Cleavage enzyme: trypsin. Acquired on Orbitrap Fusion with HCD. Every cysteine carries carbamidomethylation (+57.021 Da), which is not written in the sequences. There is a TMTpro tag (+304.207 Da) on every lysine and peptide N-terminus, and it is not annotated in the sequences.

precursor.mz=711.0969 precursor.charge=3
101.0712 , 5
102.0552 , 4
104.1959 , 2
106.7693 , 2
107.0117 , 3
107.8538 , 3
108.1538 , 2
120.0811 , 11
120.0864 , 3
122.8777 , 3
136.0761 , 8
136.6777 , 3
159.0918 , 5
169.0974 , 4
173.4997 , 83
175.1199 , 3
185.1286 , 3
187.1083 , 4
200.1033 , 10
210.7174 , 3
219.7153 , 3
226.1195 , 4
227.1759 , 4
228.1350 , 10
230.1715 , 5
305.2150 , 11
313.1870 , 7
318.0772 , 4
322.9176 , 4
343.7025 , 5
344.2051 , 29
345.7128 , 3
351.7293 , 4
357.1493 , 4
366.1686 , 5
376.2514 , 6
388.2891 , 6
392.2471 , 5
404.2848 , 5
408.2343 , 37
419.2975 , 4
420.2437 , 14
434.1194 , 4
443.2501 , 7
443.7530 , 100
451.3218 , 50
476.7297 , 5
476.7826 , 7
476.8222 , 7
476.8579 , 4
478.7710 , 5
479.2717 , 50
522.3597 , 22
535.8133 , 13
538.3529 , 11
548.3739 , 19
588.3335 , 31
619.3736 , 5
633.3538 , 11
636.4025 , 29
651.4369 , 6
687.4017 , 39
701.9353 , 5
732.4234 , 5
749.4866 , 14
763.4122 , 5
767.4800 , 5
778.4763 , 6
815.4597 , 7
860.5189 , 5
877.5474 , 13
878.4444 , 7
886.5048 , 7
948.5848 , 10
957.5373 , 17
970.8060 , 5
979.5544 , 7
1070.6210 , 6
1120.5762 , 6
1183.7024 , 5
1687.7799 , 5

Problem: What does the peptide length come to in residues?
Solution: It has 15 residues.

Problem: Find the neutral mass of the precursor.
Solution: With 1.00728 as the proton mass, (m/z − 1.00728) × 3 = 2130.269 Da.

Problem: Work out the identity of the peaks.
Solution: {"Imm-Q": 101.07, "intact tag": 305.22, "internal LAQ": 313.19, "a1": 392.25, "b1": 420.24, "y1": 451.32, "y2": 522.36, "b3": 588.33, "y3-NH3": 619.37, "y3": 636.40, "b4": 687.40, "y4": 749.49, "b5": 815.46, "y5-NH3": 860.52, "y5": 877.55, "b6": 886.50, "y6": 948.58, "b7": 957.54, "b8": 1070.62, "b9": 1183.70}

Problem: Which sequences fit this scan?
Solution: DPAVQAAILAQLNAK
Confidence: 99%